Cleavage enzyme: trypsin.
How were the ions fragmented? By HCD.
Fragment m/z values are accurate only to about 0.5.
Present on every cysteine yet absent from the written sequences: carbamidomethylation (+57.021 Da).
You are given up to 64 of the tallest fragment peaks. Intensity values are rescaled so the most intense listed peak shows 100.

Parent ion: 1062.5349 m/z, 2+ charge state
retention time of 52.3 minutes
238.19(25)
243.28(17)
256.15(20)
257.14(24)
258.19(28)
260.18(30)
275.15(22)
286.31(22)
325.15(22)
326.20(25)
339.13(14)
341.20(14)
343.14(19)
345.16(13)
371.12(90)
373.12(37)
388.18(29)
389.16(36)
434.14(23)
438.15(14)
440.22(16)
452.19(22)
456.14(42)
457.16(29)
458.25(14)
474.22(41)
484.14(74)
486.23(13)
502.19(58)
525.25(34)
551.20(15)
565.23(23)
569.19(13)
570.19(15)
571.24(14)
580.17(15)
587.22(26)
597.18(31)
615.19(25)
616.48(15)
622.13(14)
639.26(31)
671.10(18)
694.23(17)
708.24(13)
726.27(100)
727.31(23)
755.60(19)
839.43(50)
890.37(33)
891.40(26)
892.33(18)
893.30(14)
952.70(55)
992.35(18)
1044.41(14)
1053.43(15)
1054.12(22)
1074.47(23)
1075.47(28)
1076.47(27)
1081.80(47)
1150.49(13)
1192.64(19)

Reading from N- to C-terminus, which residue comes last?
That is lysine (K).

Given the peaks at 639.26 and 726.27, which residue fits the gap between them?
The spacing comes out at 87.01. That corresponds to serine (S), residue mass 87.03.

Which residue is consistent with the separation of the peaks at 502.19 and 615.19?
For a gap of 113.00, the match is leucine or isoleucine (L/I), with residue mass 113.08.

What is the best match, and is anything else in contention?
ESGDLINDAQELISNHLQK [firm, 99%]

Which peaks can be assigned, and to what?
[(275.15, "y2 +QK"), (388.18, "y3 +L"), (525.25, "y4 +H"), (639.26, "y5 +N"), (726.27, "y6 +S"), (839.43, "y7 +I"), (952.70, "y8 +L"), (1081.80, "y9 +E"), (755.60, "y13 2+"), (389.16, "b4"), (502.19, "b5 +L"), (615.19, "b6 +I"), (257.14, "y2-H2O"), (258.19, "y2-NH3"), (708.24, "y6-H2O"), (256.15, "b3-H2O"), (371.12, "b4-H2O"), (484.14, "b5-H2O"), (597.18, "b6-H2O"), (474.22, "a5"), (587.22, "a6"), (1053.43, "prec-H2O 2+"), (727.31, "y6 13C")]